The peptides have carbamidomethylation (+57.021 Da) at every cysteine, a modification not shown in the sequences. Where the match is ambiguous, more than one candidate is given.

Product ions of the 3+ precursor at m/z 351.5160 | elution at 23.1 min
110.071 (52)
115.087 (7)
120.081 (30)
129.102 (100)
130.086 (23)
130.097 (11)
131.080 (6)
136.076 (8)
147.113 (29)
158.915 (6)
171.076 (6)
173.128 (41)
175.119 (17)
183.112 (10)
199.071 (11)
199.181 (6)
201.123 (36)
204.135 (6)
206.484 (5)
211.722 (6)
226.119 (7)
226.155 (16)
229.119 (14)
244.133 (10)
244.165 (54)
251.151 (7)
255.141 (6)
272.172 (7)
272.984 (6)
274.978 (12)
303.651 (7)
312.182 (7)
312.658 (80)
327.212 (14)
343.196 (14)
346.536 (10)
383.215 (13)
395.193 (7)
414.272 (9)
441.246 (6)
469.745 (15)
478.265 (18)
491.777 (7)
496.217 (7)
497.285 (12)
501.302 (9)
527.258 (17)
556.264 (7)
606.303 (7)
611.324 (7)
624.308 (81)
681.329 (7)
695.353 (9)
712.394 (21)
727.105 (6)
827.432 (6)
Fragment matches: 110.071 imm. H; 129.102 y1-H2O; 130.086 y1-NH3; 147.113 y1; 201.123 a2; 204.135 y2; 229.119 b2; 303.651 y6-H2O^2; 312.658 y6^2; 527.258 y5; 606.303 y6-H2O; 624.308 y6
Sequence: VESLPGEHGK
Confidence: secure, 98%
Close rivals: none found
Modified residues: none
Error: -3.5 ppm
Backbone bonds with an ion: 5 of 9
Order not fixed by the main ion series: V1-E2, S3-L4, G6-H8
Likely co-fragmented peptide: VKDPNSGLPK (3+, m/z 352.20): 244.165 y2; 343.196 b3; 414.272 y4; 501.302 y5; 712.394 y7

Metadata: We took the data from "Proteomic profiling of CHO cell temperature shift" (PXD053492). Sample source (organism): Cricetulus griseus. The sample: strain: CHO-K1 (monoclonal antibody producing); material: cells; medium: SFM-II; treatment: 37 °C (no shift). The enzyme used for digestion was trypsin. The measurements used Orbitrap Eclipse as the mass spectrometer and HCD for fragmentation.